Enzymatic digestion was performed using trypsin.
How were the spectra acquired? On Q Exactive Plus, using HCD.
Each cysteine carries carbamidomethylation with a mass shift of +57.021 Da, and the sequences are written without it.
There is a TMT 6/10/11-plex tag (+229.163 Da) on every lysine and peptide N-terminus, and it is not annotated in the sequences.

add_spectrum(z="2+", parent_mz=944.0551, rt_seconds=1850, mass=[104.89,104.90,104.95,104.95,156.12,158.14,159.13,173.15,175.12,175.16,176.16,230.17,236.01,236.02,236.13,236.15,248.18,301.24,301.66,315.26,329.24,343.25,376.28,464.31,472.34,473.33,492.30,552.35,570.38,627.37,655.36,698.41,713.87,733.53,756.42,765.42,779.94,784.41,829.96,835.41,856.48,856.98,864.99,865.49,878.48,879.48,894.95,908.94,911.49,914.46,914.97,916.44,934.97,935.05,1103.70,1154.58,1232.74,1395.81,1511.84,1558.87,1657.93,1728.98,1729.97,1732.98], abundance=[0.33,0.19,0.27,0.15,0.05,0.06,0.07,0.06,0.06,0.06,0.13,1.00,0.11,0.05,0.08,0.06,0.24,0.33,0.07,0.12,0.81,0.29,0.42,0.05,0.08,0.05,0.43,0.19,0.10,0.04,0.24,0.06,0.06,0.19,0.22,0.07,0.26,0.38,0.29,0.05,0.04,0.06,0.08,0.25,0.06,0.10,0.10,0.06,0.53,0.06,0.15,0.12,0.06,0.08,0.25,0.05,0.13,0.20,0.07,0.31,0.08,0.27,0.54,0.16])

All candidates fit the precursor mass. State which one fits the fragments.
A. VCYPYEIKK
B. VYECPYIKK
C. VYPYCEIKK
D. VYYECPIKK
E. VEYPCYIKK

D. For the b and y ions, the match counts are 8 for A, 11 for B, 11 for C, 17 for D and 8 for E.

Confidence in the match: 99%
Explained peaks:
- 230.17: tag ion
- 301.24: a1
- 329.24: b1
- 376.28: y1
- 464.31: a2
- 472.34: y4++
- 492.30: b2
- 552.35: y5++
- 627.37: a3
- 655.36: b3
- 698.41: y7++
- 733.53: y2
- 756.42: b8++
- 779.94: y8++
- 784.41: b4
- 935.05: precursor-H2O++
- 1103.70: y5
- 1154.58: b7
- 1232.74: y6
- 1395.81: y7
- 1511.84: b8
- 1558.87: y8